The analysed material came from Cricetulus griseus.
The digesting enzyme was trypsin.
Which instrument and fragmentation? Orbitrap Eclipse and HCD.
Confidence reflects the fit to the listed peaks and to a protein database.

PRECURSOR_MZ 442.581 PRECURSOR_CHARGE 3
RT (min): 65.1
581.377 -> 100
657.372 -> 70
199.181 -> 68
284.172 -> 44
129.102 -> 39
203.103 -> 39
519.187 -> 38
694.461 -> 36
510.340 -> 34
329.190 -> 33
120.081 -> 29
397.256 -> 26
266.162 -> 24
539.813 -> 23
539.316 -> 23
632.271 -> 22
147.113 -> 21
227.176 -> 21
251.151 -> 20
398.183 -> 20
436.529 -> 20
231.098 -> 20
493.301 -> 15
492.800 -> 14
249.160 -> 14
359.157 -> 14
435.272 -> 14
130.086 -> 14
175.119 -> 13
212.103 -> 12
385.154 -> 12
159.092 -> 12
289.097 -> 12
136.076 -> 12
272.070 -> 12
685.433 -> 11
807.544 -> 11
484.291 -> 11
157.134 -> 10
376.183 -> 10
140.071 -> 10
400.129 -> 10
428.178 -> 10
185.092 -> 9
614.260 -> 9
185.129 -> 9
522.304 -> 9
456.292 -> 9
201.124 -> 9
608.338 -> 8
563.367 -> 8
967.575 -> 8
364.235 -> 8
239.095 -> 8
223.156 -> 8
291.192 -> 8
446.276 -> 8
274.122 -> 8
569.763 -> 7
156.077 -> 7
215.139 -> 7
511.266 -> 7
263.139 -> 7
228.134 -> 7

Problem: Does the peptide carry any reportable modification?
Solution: Yes, it has carbamidomethylation on C4.

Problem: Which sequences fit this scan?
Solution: TEQC[Carbamidomethyl]LLALLHK
Reliability: secure
Not ruled out: none found

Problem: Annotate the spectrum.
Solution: y1 147.113, y2 284.172, y3 397.256, y4 510.340, y5 581.377, y5^2 291.192, y6 694.461, y7 807.544, y8 967.575, y8^2 484.291, b2 231.098, b3 359.157, b4 519.187, b5 632.271, y1-H2O 129.102, y1-NH3 130.086, y2-H2O 266.162, y9-NH3^2 539.813, b5-H2O 614.260, a2 203.103, internal LA-CO 157.134, internal LA 185.129, internal LL-CO 199.181, internal LH-CO 223.156, internal LL 227.176, internal LH 251.151, internal C[Carbamidomethyl]L 274.122, internal QC[Carbamidomethyl] 289.097, internal LLH 364.235, internal ALLH 435.272